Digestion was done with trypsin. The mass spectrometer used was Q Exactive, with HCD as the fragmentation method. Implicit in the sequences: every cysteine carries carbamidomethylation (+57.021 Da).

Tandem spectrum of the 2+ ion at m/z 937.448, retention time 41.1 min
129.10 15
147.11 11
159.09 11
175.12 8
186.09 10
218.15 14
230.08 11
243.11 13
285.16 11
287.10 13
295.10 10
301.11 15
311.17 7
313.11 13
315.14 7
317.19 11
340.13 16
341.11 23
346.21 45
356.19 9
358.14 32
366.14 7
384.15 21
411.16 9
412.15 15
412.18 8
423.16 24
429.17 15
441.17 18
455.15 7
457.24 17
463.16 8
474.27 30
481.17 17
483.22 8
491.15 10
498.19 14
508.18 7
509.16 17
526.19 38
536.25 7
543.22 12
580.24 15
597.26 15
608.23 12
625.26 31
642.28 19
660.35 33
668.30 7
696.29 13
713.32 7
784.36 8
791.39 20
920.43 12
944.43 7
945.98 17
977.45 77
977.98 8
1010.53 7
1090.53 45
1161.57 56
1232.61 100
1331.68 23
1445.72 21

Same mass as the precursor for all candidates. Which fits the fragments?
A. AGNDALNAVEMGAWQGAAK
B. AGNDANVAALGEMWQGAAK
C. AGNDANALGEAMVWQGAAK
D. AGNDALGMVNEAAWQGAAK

Option B. b and y ions with a match: 9 for A, 20 for B, 13 for C and 9 for D.

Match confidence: 99%
Interpreted peaks: 129.10 = y1-H2O | 147.11 = y1 | 159.09 = imm. W | 186.09 = internal AN | 218.15 = y2 | 230.08 = internal ND | 243.11 = b3 | 285.16 = internal ANV | 287.10 = internal GND | 301.11 = internal NDA | 315.14 = internal WQ | 340.13 = b4-H2O | 341.11 = b4-NH3 | 346.21 = y4 | 356.19 = internal ANVA | 358.14 = b4 | 411.16 = b5-H2O | 412.15 = b5-NH3 | 429.17 = b5 | 457.24 = y5-NH3 | 474.27 = y5 | 526.19 = b6-NH3 | 543.22 = b6 | 625.26 = b7-NH3 | 642.28 = b7 | 660.35 = y6 | 696.29 = b8-NH3 | 713.32 = b8 | 784.36 = b9 | 791.39 = y7 | 920.43 = y8 | 977.45 = y9 | 1090.53 = y10 | 1161.57 = y11 | 1232.61 = y12 | 1331.68 = y13 | 1445.72 = y14